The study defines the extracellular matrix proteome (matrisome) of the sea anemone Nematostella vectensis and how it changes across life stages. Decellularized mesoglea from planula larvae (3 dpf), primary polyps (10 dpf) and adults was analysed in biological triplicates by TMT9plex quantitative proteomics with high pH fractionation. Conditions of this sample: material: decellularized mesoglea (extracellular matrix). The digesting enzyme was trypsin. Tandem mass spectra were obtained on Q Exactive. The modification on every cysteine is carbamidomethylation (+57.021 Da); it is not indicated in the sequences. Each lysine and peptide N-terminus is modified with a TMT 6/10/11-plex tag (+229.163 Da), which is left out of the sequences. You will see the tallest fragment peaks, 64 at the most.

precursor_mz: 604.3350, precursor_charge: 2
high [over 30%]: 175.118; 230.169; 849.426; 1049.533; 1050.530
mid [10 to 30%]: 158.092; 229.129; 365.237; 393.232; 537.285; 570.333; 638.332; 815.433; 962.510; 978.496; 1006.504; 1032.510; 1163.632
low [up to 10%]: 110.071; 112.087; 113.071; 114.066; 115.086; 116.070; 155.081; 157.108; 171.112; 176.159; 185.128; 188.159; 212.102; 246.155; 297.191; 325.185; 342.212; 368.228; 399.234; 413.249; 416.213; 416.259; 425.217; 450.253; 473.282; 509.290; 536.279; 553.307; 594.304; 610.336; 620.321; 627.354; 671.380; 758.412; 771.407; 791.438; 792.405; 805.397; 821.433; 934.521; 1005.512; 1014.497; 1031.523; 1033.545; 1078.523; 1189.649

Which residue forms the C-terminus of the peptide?
Arginine (R).

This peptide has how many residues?
Length: 10 residues.

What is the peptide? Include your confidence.
YGSTPGGLAR
Est. probability: 99%

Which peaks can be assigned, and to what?
175.12 y1 +R; 246.16 y2 +A; 416.26 y4 +GL; 473.28 y5 +G; 570.33 y6 +P; 671.38 y7 +T; 758.41 y8 +S; 815.43 y9 +G; 393.23 b1 +Y; 450.25 b2 +G; 537.29 b3 +S; 638.33 b4 +T; 792.41 b6 +PG; 849.43 b7 +G; 962.51 b8 +L; 1033.55 b9 +A; 157.11 y1-H2O; 158.09 y1-NH3; 229.13 y2-NH3; 342.21 y3-NH3; 399.23 y4-NH3; 553.31 y6-NH3; 620.32 b4-H2O; 365.24 a1; 509.29 a3; 610.34 a4; 821.43 a7; 934.52 a8; 155.08 int PG; 171.11 int GL; 185.13 int LA; 212.10 int PGG; 325.19 int PGGL; 112.09 imm(R-NH3); 230.17 tag ion